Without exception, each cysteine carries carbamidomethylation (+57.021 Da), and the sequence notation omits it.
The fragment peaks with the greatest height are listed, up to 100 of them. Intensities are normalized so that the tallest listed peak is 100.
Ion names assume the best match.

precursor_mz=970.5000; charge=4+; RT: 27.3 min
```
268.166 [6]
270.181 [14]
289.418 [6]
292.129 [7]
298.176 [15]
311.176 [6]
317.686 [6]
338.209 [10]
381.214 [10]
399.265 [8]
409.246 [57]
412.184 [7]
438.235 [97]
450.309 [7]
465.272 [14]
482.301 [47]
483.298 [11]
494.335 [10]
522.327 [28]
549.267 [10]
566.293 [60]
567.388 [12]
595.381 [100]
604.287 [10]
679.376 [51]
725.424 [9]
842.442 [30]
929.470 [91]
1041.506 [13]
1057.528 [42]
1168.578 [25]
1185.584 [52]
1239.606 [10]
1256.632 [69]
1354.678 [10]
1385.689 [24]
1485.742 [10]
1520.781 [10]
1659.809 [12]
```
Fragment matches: 381.214 -> y3+, 438.235 -> y4+, 566.293 -> y5+, 679.376 -> y6+, 842.442 -> y7+, 929.470 -> y8+, 1057.528 -> y9+, 1185.584 -> y10+, 1256.632 -> y11+, 1485.742 -> y13+, 1659.809 -> y15+, 725.424 -> b13++, 549.267 -> y5-NH3+, 1168.578 -> y10-NH3+, 1239.606 -> y11-NH3+, 292.129 -> int. GFS
Proposed sequence: [Acetyl]-MITLAIPVNKP[Oxidation]GRFESFFLSSTQAQQSYLQGFSK
Assignment confidence: 65%
Alternative assignments: M[Oxidation]ITLAIPVNK[Acetyl]PGRFESFFLSSTQAQQSYLQGFSK (15%); [Acetyl]-M[Oxidation]ITLAIPVNKPGRFESFFLSSTQAQQSYLQGFSK (5%)
Localization is not certain.
Neutral mass: 3877.971 Da

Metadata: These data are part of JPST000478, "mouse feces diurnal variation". The sample: organism: Mus musculus; material: feces. Digestion was done with trypsin. Instrument = Q Exactive.